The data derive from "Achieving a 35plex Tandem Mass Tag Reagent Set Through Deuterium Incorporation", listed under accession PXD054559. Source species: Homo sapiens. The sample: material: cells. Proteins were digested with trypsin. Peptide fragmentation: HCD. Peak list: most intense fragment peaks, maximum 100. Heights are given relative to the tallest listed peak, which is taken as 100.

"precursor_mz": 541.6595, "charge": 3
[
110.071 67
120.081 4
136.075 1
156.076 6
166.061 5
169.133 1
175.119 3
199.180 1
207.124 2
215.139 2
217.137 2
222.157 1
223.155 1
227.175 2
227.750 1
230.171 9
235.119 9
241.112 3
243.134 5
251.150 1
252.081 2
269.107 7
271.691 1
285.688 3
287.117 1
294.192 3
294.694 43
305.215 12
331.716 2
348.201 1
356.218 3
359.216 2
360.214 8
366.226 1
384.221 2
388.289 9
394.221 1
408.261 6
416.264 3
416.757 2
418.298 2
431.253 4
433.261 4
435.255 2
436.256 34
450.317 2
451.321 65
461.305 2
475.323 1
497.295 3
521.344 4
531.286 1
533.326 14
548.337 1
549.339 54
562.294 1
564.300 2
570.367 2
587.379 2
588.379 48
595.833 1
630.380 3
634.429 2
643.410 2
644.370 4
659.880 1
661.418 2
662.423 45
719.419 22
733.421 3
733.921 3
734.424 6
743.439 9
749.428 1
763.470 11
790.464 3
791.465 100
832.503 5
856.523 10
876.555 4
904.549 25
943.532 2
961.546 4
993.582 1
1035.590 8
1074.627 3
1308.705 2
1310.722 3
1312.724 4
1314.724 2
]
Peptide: [TMTpro]-MILEIMHK[TMTpro] (99%)
Elemental formula: C61[13C]14H129N13[15N]4O17S2 | Protein's organism: Homo sapiens | Order taken from the database: none
Assigned peaks:
Imm-H: 110.071
IL-CO internal: 199.180
LE-CO internal: 215.139
IL internal: 227.175
MH-CO internal: 241.112
LE internal: 243.134
MH internal: 269.107
y2^2+: 294.694
intact tag: 305.215
ILE internal: 356.218
y3^2+: 360.214
a1: 408.261
y4^2+: 416.757
b1: 436.256
y1: 451.321
a2: 521.344
b2: 549.339
y2-H2O: 570.367
y2: 588.379
a3: 634.429
b3: 662.423
y3: 719.419
a4: 763.470
b4: 791.465
y4: 832.503
a5: 876.555
b5: 904.549
y5-H2O: 943.532
y5: 961.546
b6: 1035.590
y6: 1074.627